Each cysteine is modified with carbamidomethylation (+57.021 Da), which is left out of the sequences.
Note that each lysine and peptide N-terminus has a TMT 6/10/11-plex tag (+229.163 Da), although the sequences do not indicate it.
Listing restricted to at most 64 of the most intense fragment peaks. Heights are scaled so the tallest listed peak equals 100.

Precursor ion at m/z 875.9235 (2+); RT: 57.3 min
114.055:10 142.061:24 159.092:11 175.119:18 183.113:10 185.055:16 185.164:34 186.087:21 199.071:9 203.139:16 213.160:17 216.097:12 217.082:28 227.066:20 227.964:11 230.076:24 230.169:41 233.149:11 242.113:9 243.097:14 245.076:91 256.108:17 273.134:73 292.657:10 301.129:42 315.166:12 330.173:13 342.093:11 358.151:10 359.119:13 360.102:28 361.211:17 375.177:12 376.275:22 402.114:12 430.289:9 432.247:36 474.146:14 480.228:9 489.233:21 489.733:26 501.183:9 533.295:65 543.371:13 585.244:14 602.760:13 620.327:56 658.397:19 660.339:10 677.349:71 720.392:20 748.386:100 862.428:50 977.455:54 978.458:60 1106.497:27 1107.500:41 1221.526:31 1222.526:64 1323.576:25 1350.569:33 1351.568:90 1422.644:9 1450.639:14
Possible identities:
1. MATSGANDEDEVVIA: 99%
Calculated mass: 1749.8294 Da
Error: +1.7 ppm
Residues the ladder does not order: I14-A15
What each peak is: 203.139 (y2); 216.097 (internal SGA); 230.169 (tag ion); 342.093 (internal DED-H2O); 359.119 (internal NDE); 360.102 (internal DED); 361.211 (b1); 432.247 (b2); 474.146 (internal NDED); 533.295 (b3); 620.327 (b4); 677.349 (b5); 720.392 (a6); 748.386 (b6); 862.428 (b7); 977.455 (b8); 978.458 (b8 M+1); 1106.497 (b9); 1221.526 (b10); 1350.569 (b11)

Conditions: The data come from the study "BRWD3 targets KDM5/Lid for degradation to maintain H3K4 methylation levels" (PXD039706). Species: Drosophila melanogaster. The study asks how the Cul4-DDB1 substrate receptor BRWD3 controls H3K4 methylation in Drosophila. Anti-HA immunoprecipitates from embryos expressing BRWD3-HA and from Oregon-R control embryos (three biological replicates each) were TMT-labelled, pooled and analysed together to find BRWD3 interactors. The sample: material: embryos; time: 18-24 h after egg laying; extract: anti-HA immunoprecipitation; mixed conditions: BRWD3-HA IP and Oregon-R control IP, 3 replicates each. Proteins were digested with trypsin. MS instrument: Orbitrap Fusion | fragmentation: HCD.